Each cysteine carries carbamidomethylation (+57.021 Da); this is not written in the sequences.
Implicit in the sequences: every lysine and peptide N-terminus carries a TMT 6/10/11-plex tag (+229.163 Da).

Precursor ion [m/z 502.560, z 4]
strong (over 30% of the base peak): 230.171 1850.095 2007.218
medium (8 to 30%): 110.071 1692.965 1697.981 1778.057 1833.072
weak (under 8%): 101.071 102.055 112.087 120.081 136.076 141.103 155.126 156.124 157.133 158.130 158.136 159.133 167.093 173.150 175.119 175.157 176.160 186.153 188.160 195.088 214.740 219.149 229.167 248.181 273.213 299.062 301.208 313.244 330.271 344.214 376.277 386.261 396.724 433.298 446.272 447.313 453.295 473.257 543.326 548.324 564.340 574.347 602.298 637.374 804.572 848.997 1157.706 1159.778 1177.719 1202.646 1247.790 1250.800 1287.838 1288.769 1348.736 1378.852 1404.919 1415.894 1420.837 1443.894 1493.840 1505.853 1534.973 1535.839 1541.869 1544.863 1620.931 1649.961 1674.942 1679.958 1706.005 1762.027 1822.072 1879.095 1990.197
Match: NEKKQQMGK [90%]
PTMs: only the fixed ones; Intensity explained: 29%; Bonds covered: 6 of 8; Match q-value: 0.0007; Observed mass: 2006.211 Da
Fragment ions: y1 = 376.277 | y2 = 433.298 | y3 = 564.340 | y6 = 1177.719 | y7 = 1534.973 | b1 = 344.214 | b2 = 473.257 | b6 = 1443.894 | a6 = 1415.894 | prec = 2007.218 | Q immonium = 101.071 | E immonium = 102.055 | whole tag = 230.171

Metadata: The origin of the sample is Homo sapiens. The proteins underwent trypsin digestion. Data were collected on Q Exactive HF-X. Multiply charged fragments may be listed at their singly charged m/z, since the data were charge-deconvoluted.